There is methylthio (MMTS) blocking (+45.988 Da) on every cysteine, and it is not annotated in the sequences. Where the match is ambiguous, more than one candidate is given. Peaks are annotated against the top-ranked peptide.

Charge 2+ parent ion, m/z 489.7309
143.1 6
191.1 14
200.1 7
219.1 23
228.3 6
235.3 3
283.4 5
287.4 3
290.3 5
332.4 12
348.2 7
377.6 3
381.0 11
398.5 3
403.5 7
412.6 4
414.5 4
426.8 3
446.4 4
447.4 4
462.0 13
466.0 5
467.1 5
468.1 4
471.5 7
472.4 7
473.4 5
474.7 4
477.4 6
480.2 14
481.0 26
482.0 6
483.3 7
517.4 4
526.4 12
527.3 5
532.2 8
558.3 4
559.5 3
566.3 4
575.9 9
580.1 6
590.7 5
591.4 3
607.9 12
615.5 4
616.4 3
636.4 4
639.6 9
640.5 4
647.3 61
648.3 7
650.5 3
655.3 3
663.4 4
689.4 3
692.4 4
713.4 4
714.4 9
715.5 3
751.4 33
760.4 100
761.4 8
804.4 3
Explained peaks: 532.2 -> y4+ | 647.3 -> y5+ +D | 760.4 -> y6+ +I | 381.0 -> y6++ | 219.1 -> b2+ +SM | 689.4 -> b6+ | 804.4 -> b7+ +D | 558.3 -> b5-H2O+ | 191.1 -> a2+ | 481.0 -> p-H2O++ | 648.3 -> y5+ isotope | 761.4 -> y6+ isotope
Candidate peptides:
#1 SMIDELDR, confident
Calculated monoisotopic mass: 977.4488 Da
Mass error: -1.6 ppm
Matched intensity: 46%
Species: Bemisia tabaci
Precursor neutral mass: 977.447 Da
Stretches of unproven order: S1-M2, E5-L6

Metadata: The material is from Bemisia tabaci. Sample details: material: whole adult insects; medium: cotton seedlings. Digestion of the proteins employed trypsin. MS used: LTQ Orbitrap Velos. Fragments were measured at unit resolution, so match them within 0.5 m/z.